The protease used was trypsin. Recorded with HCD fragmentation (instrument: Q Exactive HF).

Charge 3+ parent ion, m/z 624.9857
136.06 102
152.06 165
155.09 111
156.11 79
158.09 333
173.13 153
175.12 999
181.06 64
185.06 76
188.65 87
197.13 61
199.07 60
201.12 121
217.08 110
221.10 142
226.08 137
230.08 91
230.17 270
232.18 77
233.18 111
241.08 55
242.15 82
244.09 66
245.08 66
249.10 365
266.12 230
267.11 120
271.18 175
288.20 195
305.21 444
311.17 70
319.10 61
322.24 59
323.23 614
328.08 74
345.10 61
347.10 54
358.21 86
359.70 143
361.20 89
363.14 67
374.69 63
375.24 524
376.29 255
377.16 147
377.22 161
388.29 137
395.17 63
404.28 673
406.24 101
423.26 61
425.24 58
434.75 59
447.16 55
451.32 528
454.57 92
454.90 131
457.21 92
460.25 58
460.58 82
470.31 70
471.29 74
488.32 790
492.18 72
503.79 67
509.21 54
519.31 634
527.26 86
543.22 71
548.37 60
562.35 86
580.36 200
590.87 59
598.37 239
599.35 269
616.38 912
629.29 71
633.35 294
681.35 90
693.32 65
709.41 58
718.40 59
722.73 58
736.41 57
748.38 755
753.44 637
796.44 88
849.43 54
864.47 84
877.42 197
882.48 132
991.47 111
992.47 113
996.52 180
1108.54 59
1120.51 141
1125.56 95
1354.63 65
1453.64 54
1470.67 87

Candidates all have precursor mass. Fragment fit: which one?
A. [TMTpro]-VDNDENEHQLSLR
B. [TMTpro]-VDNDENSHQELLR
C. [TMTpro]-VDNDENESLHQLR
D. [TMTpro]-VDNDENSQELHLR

Answer: A
In terms of matched b and y ions, the counts are 20 for A, 12 for B, 15 for C and 12 for D.

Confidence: very strong, 99%
Labelled peaks: {"158.09": "y1-NH3+", "173.13": "int(LS-CO)", "175.12": "y1+", "201.12": "int(LS)", "217.08": "int(DE-CO)", "226.08": "int(EN-H2O)", "230.08": "int(DN)", "242.15": "int(QL)", "244.09": "int(EN)", "245.08": "int(DE)", "249.10": "int(EH-H2O)", "266.12": "int(HQ)", "267.11": "int(EH)", "271.18": "y2-NH3+", "288.20": "y2+", "305.21": "whole tag", "345.10": "int(DND)", "358.21": "y3-NH3+", "375.24": "y3+", "376.29": "a1+", "377.16": "int(EHQ-H2O)", "377.22": "y6++", "395.17": "int(EHQ)", "404.28": "b1+", "470.31": "y4-H2O+", "471.29": "y4-NH3+", "488.32": "y4+", "509.21": "int(NEHQ)", "519.31": "b2+", "598.37": "y5-H2O+", "599.35": "y5-NH3+", "616.38": "y5+", "629.29": "b8++", "633.35": "b3+", "693.32": "b9++", "736.41": "y6-NH3+", "748.38": "b4+", "753.44": "y6+", "849.43": "a5+", "864.47": "y7-H2O+", "877.42": "b5+", "882.48": "y7+", "991.47": "b6+", "992.47": "b6+ isotope", "996.52": "y8+", "1108.54": "y9-NH3+", "1120.51": "b7+", "1125.56": "y9+", "1354.63": "y11+"}